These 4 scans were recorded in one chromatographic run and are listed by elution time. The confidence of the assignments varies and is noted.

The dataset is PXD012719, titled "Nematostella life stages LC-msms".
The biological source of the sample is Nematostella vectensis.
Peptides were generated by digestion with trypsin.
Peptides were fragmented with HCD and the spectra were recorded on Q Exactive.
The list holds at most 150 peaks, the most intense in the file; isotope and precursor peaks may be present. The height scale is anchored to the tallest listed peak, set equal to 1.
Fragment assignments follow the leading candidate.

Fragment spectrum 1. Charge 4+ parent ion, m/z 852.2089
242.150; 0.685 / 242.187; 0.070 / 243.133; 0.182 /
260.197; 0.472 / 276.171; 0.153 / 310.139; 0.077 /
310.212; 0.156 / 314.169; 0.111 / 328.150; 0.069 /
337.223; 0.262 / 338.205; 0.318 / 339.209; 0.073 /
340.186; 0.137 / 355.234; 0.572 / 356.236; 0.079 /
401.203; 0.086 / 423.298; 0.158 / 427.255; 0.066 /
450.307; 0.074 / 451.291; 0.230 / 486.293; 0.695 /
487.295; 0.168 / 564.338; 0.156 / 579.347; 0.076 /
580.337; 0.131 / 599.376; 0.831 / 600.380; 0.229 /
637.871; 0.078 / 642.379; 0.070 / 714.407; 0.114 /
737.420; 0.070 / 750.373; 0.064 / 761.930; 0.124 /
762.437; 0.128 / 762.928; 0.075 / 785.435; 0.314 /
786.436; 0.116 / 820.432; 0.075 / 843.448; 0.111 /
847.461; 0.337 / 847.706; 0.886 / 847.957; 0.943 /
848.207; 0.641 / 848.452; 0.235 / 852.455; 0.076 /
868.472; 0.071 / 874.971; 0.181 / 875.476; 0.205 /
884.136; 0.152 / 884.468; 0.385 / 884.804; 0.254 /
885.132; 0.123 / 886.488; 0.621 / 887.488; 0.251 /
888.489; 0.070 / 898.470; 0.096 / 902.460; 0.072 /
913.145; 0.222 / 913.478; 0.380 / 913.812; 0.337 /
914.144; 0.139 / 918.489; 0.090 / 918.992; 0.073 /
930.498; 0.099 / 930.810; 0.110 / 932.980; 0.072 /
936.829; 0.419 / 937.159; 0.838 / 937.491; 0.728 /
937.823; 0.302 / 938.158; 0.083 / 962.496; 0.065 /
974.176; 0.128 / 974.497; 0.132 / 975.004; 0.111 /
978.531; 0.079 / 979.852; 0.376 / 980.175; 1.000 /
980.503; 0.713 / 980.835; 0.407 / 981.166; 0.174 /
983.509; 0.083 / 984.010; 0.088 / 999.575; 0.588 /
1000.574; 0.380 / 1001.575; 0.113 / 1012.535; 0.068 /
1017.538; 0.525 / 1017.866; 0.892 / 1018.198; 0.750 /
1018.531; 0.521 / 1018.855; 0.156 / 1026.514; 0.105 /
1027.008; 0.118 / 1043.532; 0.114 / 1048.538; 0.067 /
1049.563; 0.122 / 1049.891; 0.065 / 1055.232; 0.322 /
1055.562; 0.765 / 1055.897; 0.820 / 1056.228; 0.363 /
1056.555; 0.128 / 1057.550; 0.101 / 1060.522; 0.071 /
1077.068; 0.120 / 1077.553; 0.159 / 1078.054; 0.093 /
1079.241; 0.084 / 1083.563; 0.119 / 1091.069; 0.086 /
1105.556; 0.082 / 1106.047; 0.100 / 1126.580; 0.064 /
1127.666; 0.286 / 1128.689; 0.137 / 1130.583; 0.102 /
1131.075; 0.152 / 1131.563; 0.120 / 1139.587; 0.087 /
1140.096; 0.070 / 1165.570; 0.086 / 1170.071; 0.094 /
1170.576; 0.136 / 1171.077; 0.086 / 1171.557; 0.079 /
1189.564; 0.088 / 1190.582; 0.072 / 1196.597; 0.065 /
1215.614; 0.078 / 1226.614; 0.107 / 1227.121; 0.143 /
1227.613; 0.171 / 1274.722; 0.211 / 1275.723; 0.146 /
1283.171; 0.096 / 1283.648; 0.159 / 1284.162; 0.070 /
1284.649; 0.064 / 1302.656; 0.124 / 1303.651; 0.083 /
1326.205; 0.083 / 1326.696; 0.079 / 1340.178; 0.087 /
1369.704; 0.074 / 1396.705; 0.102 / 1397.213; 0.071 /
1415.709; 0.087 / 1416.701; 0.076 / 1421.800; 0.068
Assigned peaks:
260.197  y2+
486.293  y4+
599.376  y5+
714.407  y6+
785.435  y7+
886.488  y8+
999.575  y9+
1127.666  y10+
564.338  y10++
1274.722  y11+
637.871  y11++
1421.800  y12+
761.930  y13++
874.971  y15++
918.489  y16++
1077.068  y19++
884.136  y23+++
913.145  y24+++
936.829  y25+++
979.852  y26+++
1017.538  y27+++
1055.232  y28+++
242.150  b2+
355.234  b3+
983.509  b9+
1139.587  b20++
242.187  y2-H2O+
868.472  y8-H2O+
337.223  b3-H2O+
338.205  b3-NH3+
450.307  b4-H2O+
451.291  b4-NH3+
579.347  b5-H2O+
580.337  b5-NH3+
737.420  b7-H2O+
820.432  b15-NH3++
932.980  b17-H2O++
1130.583  b20-H2O++
847.461  prec-H2O++++
847.706  prec-NH3++++
243.133  IE internal
276.171  FK internal
310.139  PET-H2O internal
314.169  IEA internal
328.150  PET internal
340.186  LPE internal
401.203  IEAS internal
427.255  IIEA internal
339.209  b3-NH3+ isotope
356.236  b3+ isotope
487.295  y4+ isotope
600.380  y5+ isotope
762.437  y13++ isotope
786.436  y7+ isotope
847.957  prec-NH3++++ isotope
848.207  prec-NH3++++ 2nd isotope
848.452  prec-NH3++++ 3rd isotope
875.476  y15++ isotope
884.468  y23+++ isotope
884.804  y23+++ 2nd isotope
885.132  y23+++ 3rd isotope
887.488  y8+ isotope
888.489  y8+ 2nd isotope
913.478  y24+++ isotope
913.812  y24+++ 2nd isotope
914.144  y24+++ 3rd isotope
918.992  y16++ isotope
937.159  y25+++ isotope
937.491  y25+++ 2nd isotope
937.823  y25+++ 3rd isotope
1000.574  y9+ isotope
1001.575  y9+ 2nd isotope
1017.866  y27+++ isotope
1018.198  y27+++ 2nd isotope
1018.531  y27+++ 3rd isotope
1055.562  y28+++ isotope
1055.897  y28+++ 2nd isotope
1056.228  y28+++ 3rd isotope
1131.075  b20-H2O++ isotope
1140.096  b20++ isotope
1275.723  y11+ isotope
Assignment: QLIIEASPMRLPGYSPETFFKLTADLPELK picked at isotope +1
Reliability: secure
Cleavages seen: 21 of 29

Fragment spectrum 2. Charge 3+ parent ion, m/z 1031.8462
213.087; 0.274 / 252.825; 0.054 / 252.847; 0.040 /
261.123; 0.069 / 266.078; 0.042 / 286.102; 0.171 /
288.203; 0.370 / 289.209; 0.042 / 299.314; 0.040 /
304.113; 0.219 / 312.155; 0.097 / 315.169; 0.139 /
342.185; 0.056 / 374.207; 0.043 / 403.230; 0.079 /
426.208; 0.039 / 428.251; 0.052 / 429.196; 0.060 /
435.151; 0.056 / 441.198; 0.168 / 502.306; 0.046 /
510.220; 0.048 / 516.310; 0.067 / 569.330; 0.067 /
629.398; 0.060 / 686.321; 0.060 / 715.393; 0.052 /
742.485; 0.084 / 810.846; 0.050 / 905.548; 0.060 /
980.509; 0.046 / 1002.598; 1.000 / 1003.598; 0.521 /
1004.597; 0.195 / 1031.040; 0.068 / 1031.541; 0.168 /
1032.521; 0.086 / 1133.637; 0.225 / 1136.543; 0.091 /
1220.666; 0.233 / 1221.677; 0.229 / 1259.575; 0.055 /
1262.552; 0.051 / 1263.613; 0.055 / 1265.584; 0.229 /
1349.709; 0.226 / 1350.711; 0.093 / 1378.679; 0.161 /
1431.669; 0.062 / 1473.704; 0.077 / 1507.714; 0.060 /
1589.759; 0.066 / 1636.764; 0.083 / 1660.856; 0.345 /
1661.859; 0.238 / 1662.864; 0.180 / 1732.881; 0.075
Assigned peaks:
288.203  y2+
403.230  y3+
516.310  y4+
629.398  y5+
742.485  y6+
905.548  y7+
1002.598  y8+
1133.637  y9+
1220.666  y10+
1349.709  y11+
1660.856  y14+
304.113  b3+
435.151  b4+
1431.669  b14+
286.102  b3-H2O+
213.087  PD internal
261.123  PY internal
312.155  PDV internal
374.207  PYL internal
429.196  PTET internal
441.198  PDVE internal
569.330  PLSTVA internal
289.209  y2+ isotope
1003.598  y8+ isotope
1004.597  y8+ 2nd isotope
1221.677  y10+ isotope
1350.711  y11+ isotope
1661.859  y14+ isotope
1662.864  y14+ 2nd isotope
Assignment: SSEMPTETPLSTVAPDVESMPYLLLDLR picked at isotope +2
Reliability: probable
Cleavages seen: 13 of 27

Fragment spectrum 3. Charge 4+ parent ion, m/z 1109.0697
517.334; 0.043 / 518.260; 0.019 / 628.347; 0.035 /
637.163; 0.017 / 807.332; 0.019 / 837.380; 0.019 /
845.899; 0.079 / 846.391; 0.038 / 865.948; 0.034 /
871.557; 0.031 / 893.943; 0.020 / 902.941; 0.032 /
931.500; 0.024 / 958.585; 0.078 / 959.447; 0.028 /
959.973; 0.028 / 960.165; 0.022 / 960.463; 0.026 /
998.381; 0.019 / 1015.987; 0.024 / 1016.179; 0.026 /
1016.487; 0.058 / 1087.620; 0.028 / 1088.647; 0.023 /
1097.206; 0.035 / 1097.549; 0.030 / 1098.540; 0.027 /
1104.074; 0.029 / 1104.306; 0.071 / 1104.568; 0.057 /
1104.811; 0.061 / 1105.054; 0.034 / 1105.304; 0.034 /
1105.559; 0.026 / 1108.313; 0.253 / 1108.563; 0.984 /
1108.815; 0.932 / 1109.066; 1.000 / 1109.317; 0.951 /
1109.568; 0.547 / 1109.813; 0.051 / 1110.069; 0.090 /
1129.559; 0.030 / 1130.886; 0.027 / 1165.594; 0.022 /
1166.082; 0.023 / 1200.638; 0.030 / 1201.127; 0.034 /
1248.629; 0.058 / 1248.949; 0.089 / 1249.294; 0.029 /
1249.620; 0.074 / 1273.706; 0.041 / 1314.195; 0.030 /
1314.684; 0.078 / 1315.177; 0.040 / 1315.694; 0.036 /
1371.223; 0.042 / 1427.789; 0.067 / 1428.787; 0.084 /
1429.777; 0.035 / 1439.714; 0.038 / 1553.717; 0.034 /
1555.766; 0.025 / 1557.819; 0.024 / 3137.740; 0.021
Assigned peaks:
931.500  y8+
1200.638  y22++
1314.195  y24++
1553.717  b13+
845.899  b14++
959.447  b16++
1015.987  b17++
1165.594  b20++
1129.559  b30+++
1248.629  y23-NH3++
837.380  b14-NH3++
893.943  b15-NH3++
1104.074  prec-NH3++++
1108.313  prec++++
1016.487  b17++ isotope
1108.563  prec++++ isotope
1108.815  prec++++ 2nd isotope
1109.066  prec++++ 3rd isotope
Assignment: NMNANLRMQFLGYHLNIAEVGARMEGLQDVIQDIVSEIK picked at isotope +3
Reliability: uncertain
Also possible: NMNANLRMQFLGYHLNIAEVGARMEGLQ[+0.9840]DVIQDIVSEIK picked at isotope +2 (outside chance)
Either deamidation, or the instrument picked a heavier isotope.

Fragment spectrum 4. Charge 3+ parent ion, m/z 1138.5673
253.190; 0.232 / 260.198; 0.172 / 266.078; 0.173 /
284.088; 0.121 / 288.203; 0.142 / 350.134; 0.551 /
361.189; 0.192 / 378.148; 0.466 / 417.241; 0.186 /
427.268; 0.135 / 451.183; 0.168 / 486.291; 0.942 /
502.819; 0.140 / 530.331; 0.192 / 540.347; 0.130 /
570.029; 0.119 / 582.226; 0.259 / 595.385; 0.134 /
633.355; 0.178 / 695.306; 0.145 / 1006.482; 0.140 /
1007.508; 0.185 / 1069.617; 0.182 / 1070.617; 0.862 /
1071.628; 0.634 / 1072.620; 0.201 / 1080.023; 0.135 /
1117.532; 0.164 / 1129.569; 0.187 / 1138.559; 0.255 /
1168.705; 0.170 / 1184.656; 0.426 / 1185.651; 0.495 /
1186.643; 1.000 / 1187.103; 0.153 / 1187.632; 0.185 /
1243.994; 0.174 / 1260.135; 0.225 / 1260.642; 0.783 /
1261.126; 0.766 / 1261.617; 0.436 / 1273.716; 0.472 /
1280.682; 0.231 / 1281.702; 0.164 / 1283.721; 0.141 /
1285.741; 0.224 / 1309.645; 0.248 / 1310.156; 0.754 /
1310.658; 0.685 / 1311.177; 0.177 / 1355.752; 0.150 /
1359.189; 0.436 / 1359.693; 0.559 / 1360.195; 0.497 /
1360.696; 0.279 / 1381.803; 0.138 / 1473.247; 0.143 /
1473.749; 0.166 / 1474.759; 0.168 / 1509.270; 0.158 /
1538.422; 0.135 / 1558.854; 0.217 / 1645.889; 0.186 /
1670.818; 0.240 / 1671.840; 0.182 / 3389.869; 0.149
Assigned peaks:
260.198  y2+
486.291  y4+
633.355  y5+
1280.682  y11+
1670.818  y15+
1006.482  y18++
1080.023  y19++
1129.569  y20++
1260.135  y22++
1309.645  y23++
1359.189  y24++
1473.247  y26++
582.226  b5+
695.306  b6+
378.148  b3-H2O+
350.134  YAD internal
451.183  TYAD internal
1260.642  y22++ isotope
1310.156  y23++ isotope
1310.658  y23++ 2nd isotope
1359.693  y24++ isotope
1360.195  y24++ 2nd isotope
1360.696  y24++ 3rd isotope
1473.749  y26++ isotope
Assignment: MTYADIVVFNVFNNLSSTDGFSLDKFPEIK picked at isotope +2
Reliability: probable
Cleavages seen: 13 of 29